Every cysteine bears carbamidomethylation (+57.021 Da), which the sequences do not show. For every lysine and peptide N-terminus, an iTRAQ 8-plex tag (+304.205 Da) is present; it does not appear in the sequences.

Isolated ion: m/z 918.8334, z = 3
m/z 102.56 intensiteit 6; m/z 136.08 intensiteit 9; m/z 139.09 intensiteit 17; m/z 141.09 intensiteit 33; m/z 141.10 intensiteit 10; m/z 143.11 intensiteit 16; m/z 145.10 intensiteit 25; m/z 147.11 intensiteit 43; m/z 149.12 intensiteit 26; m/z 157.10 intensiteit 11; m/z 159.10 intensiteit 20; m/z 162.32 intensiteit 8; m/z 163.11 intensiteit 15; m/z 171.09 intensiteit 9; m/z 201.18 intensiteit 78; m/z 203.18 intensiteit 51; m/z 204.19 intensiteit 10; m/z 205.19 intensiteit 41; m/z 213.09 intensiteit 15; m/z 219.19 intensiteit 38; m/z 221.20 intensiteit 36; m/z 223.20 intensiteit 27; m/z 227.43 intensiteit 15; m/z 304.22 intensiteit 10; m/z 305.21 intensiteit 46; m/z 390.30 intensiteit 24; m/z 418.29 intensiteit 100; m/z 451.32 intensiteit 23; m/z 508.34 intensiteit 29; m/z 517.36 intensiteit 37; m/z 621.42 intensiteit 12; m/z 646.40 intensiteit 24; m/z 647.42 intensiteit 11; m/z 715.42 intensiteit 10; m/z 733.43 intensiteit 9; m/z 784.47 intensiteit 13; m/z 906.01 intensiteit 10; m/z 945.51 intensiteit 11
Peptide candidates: {"IVESPDFSKDEDYLGK": "almost certain, 99%"}
Chemical formula: C103[13C]21H196N27[15N]3O39; Intensity explained: 37%; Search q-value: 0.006
Fragment ions: 451.32 [y1], 508.34 [y2], 621.42 [y3], 784.47 [y4], 418.29 [b1], 517.36 [b2], 646.40 [b3], 733.43 [b4], 945.51 [b6], 715.42 [b4-18], 390.30 [a1], 136.08 [Y immonium], 305.21 [cleaved tag]

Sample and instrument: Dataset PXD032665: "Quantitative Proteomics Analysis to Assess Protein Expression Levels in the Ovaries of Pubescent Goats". Sample source (organism): Capra hircus. Sample conditions: strain: Anhui white goat; material: ovary; itraq mix: prepubertal and pubertal ovaries. The digesting enzyme was trypsin. Spectra were acquired on Q Exactive HF.